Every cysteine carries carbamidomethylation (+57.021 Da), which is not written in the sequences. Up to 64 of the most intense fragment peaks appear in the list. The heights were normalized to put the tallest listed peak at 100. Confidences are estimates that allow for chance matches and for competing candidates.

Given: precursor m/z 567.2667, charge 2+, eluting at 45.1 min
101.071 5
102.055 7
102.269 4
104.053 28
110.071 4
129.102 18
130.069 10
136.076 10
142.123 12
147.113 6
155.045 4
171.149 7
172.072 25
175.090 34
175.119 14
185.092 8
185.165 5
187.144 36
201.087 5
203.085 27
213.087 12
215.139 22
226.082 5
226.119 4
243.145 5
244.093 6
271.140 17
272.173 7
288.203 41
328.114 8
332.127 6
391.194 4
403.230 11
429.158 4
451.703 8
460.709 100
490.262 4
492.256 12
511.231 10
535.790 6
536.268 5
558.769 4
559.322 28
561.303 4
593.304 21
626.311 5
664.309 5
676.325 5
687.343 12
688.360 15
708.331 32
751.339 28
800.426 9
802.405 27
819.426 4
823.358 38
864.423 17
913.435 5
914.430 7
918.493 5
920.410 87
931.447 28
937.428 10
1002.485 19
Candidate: MAENEGVDIR (prob. 99%)
PTMs: none
Monoisotopic mass: 1132.5183 Da
Error: +0.5 ppm
Share of listed intensity explained: 30%
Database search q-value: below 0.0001
Order taken from the database: G6-V7
Marked peaks: {"175.12": "y1", "288.20": "y2", "403.23": "y3", "559.32": "y5", "688.36": "y6", "802.41": "y7", "931.45": "y8", "1002.49": "y9", "203.09": "b2", "332.13": "b3", "913.44": "y8-H2O", "175.09": "a2", "102.06": "Imm-E", "104.05": "Imm-M"}
Probable second peptide in the scan: ITPDDTGYPR, 2+, precursor 567.77. Ions: b2 215.14, y2 272.17, y4 492.26, y5 593.30, y6 708.33, y7 823.36, y8 920.41

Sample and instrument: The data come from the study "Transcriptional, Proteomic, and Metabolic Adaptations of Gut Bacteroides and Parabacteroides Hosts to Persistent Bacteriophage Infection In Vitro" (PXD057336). Proteins were subjected to digestion with trypsin. Fragmentation: HCD; instrument: Orbitrap Exploris 480.